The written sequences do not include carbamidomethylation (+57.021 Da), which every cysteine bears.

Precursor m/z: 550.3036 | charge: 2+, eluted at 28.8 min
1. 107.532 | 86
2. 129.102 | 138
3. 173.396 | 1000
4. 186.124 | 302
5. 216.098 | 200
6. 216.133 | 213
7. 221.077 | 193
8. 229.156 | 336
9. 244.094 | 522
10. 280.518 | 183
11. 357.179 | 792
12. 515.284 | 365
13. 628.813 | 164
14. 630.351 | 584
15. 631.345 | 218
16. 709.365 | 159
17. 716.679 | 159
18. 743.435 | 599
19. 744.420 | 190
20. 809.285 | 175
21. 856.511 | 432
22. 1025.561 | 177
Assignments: 229.156: y2 | 630.351: y6 | 743.435: y7 | 856.511: y8 | 244.094: b2 | 357.179: b3 | 216.098: a2 | 216.133: int SK
Best hit: NELIGESKPL 0.85; alternatively something unlisted 0.15
Chemical formula: C48H82N12O17
Calculated monoisotopic mass: 1098.5921 Da
Error: +0.5 ppm
Intensity explained: 51%
Backbone bonds with an ion: 4 of 9
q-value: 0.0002
Protein's organism: Ferrimicrobium acidiphilum
Cleavage: one end was not made by the enzyme
Order not fixed by the main ion series: N1-E2, G5-K8, P9-L10

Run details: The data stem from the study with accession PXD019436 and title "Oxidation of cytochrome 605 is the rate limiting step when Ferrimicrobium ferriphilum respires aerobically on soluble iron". Sample organism: Ferrimicrobium acidiphilum DSM 19497. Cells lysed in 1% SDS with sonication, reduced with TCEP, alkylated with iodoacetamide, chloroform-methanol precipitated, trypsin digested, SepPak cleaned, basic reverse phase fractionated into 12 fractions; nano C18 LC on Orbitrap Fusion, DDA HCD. Sample conditions: run type: fraction series; strain: DSM 19497; material: cells; fraction: basic reverse phase fraction 04. The enzyme used for digestion was trypsin. The instrument in this experiment was Orbitrap Fusion; ions were fragmented by HCD.